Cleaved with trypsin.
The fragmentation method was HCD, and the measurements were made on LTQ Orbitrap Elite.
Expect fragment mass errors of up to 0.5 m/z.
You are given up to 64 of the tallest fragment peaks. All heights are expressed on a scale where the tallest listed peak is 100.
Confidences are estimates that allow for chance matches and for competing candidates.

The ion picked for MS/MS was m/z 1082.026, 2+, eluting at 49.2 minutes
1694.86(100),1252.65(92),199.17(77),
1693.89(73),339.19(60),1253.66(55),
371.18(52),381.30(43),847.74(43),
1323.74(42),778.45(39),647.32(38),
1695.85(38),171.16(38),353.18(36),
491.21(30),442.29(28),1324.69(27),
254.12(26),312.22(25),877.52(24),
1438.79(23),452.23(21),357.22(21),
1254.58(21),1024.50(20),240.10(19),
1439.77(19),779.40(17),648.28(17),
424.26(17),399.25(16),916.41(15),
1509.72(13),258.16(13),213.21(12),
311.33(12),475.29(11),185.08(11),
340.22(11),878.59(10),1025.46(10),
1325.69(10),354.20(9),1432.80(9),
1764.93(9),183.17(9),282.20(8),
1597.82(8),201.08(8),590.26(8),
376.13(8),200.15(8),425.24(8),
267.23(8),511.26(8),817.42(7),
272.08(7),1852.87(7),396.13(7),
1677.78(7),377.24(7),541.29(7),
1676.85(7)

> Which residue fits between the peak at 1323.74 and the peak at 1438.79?
A residue mass of 115.03, that of aspartate (D), matches the observed gap of 115.05.

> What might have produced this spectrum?
1. VVISAPSADAPMFVMGVNDDK - secure, 99%

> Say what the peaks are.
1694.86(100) [?],1252.65(92) [y11+],199.17(77) [b2+],
1693.89(73) [y16+],339.19(60) [?],1253.66(55) [y11+ iso1],
371.18(52) [?],381.30(43) [b4-H2O+],847.74(43) [y16++],
1323.74(42) [y12+],778.45(39) [y7+],647.32(38) [y6+],
1695.85(38) [?],171.16(38) [a2+],353.18(36) [?],
491.21(30) [y4+],442.29(28) [a5+],1324.69(27) [y12+ iso1],
254.12(26) [?],312.22(25) [b3+],877.52(24) [y8+],
1438.79(23) [y13+],452.23(21) [b5-H2O+],357.22(21) [?],
1254.58(21) [?],1024.50(20) [y9+],240.10(19) [?],
1439.77(19) [y13+ iso1],779.40(17) [y7+ iso1],648.28(17) [y6+ iso1],
424.26(17) [?],399.25(16) [b4+],916.41(15) [?],
1509.72(13) [y14+],258.16(13) [?],213.21(12) [?],
311.33(12) [?],475.29(11) [?],185.08(11) [?],
340.22(11) [?],878.59(10) [y8+ iso1],1025.46(10) [y9+ iso1],
1325.69(10) [?],354.20(9) [?],1432.80(9) [?],
1764.93(9) [y17+],183.17(9) [?],282.20(8) [?],
1597.82(8) [?],201.08(8) [?],590.26(8) [y5+],
376.13(8) [?],200.15(8) [?],425.24(8) [?],
267.23(8) [?],511.26(8) [?],817.42(7) [?],
272.08(7) [?],1852.87(7) [?],396.13(7) [?],
1677.78(7) [y16-NH3+ iso1],377.24(7) [?],541.29(7) [?],
1676.85(7) [y16-NH3+]